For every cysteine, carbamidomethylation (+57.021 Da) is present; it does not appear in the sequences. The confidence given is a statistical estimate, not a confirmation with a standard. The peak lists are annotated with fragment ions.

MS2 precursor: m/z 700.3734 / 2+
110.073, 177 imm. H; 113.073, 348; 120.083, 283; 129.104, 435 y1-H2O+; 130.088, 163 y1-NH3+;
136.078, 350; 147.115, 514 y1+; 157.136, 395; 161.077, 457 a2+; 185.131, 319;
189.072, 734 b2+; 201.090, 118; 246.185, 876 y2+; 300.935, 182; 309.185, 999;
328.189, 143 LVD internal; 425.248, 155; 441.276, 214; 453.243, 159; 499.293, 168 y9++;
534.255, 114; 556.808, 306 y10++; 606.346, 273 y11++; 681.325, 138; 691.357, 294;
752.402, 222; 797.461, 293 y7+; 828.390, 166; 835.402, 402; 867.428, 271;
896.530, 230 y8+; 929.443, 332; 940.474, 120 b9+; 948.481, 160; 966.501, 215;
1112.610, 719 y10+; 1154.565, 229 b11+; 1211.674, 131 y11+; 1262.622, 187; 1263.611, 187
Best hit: GMVN(deam)TVSHLVDVK, almost certain
Modified residues: deamidation on N4
Calculated mass: 1398.7177 Da
Explained intensity: 49%
Bonds covered: 8 of 12
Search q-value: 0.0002
Source protein: Large ribosomal subunit protein uL30 (rpmD, A0AAW9JSG0)
Order not fixed by the main ion series: G1-M2, S7-L9, V10-D11

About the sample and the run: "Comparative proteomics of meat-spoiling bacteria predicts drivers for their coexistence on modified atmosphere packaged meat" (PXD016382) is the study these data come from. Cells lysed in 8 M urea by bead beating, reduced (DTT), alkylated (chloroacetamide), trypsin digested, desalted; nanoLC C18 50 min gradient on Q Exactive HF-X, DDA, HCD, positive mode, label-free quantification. Experimental condition: material: bacterial cells; medium: meat simulation medium; time: exponential growth phase. The sample was digested using trypsin. How were the spectra acquired? On Q Exactive HF-X, using HCD.